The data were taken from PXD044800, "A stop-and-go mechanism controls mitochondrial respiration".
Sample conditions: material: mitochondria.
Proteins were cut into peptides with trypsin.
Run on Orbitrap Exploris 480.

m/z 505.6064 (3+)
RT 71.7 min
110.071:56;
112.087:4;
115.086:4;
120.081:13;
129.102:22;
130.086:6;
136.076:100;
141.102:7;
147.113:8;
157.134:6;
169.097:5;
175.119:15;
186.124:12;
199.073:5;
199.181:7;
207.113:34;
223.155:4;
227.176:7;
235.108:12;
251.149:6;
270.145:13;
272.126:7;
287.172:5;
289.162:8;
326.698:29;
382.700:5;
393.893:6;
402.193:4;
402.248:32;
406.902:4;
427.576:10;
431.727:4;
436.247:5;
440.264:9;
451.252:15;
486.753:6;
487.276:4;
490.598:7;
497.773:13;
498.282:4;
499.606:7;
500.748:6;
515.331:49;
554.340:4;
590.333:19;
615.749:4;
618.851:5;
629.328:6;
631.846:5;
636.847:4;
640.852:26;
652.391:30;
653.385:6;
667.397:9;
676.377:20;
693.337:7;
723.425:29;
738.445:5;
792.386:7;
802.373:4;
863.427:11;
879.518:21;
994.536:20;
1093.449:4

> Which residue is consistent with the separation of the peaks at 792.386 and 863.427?
A residue mass of 71.037, that of alanine (A), matches the observed gap of 71.041.

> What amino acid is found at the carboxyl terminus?
R, arginine.

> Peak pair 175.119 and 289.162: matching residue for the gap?
The two peaks differ by 114.043; this matches asparagine (N), residue mass 114.043.

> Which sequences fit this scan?
YATK(cam)DGVAHLLNR, probable

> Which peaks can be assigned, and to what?
imm. H (110.071) | imm. R-NH3 (112.087) | imm. Y (136.076) | y1 (175.119) | internal-LL-CO (199.181) | a2 (207.113) | internal-HL-CO (223.155) | internal-LL (227.176) | b2 (235.108) | internal-HL (251.149) | internal-DGV (272.126) | internal-TK(cam) (287.172) | y2 (289.162) | y5++ (326.698) | y10+++ (393.893) | y3 (402.248) | y11+++ (427.576) | y8++ (440.264) | y12+++ (451.252) | y9++ (497.773) | prec-H2O+++ (499.606) | b9++ (500.748) | y4 (515.331) | y10++ (590.333) | y11-H2O++ (631.846) | y11++ (640.852) | y5 (652.391) | y12++ (676.377) | y6 (723.425) | b7 (792.386) | b8 (863.427) | y8 (879.518) | y9 (994.536)